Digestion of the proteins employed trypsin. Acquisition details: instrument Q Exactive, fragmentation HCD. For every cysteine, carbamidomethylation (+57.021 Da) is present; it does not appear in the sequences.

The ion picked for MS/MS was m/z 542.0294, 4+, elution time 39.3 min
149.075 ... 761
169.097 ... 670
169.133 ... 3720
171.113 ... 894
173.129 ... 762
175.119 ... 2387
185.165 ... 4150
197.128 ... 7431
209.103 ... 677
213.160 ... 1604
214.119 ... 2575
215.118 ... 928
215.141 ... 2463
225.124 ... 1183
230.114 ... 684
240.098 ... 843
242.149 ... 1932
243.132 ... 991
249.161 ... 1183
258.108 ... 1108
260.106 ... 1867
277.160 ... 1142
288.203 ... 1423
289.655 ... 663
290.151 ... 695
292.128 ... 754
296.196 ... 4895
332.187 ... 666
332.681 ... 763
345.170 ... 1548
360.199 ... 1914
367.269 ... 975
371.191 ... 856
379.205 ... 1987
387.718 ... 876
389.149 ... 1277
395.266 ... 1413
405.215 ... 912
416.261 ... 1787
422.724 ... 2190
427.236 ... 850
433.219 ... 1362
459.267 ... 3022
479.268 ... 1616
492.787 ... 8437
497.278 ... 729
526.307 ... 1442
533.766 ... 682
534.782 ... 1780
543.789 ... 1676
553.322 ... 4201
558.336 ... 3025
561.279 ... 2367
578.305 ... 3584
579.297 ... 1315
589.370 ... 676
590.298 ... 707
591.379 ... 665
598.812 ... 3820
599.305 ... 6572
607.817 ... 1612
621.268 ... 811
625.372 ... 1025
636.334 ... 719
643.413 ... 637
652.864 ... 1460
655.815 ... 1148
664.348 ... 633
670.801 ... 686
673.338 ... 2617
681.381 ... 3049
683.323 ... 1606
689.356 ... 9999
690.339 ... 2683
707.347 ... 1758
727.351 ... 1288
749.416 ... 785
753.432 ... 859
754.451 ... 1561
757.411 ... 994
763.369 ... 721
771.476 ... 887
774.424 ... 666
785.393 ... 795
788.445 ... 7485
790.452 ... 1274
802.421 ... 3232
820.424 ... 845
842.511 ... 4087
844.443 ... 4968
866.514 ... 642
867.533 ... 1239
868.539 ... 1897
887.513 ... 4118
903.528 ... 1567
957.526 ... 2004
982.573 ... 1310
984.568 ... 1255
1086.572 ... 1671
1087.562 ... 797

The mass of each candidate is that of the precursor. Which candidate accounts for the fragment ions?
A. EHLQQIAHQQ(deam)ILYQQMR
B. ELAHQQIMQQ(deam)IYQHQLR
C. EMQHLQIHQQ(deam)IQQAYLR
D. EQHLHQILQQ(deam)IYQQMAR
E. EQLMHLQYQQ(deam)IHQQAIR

B; ELAHQQIMQQ(deam)IYQHQLR.

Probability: 98%
Identified fragments:
| m/z | ion |
|---|---|
| 175.119 | y1 |
| 288.203 | y2 |
| 416.261 | y3 |
| 553.322 | y4 |
| 277.160 | y4 2+ |
| 681.381 | y5 |
| 844.443 | y6 |
| 422.724 | y6 2+ |
| 957.526 | y7 |
| 479.268 | y7 2+ |
| 1086.572 | y8 |
| 543.789 | y8 2+ |
| 607.817 | y9 2+ |
| 673.338 | y10 2+ |
| 243.132 | b2 |
| 290.151 | b5 2+ |
| 707.347 | b6 |
| 820.424 | b7 |
| 664.348 | y5-NH3 |
| 332.681 | y5-NH3 2+ |
| 599.305 | y9-NH3 2+ |
| 785.393 | y12-NH3 2+ |
| 225.124 | b2-H2O |
| 433.219 | b4-H2O |
| 561.279 | b5-H2O |
| 345.170 | b6-H2O 2+ |
| 802.421 | b7-H2O |
| 215.141 | a2 |
| 371.191 | internal QQ(deam)I |
| 389.149 | internal MQQ(deam) |
| 405.215 | internal IYQ |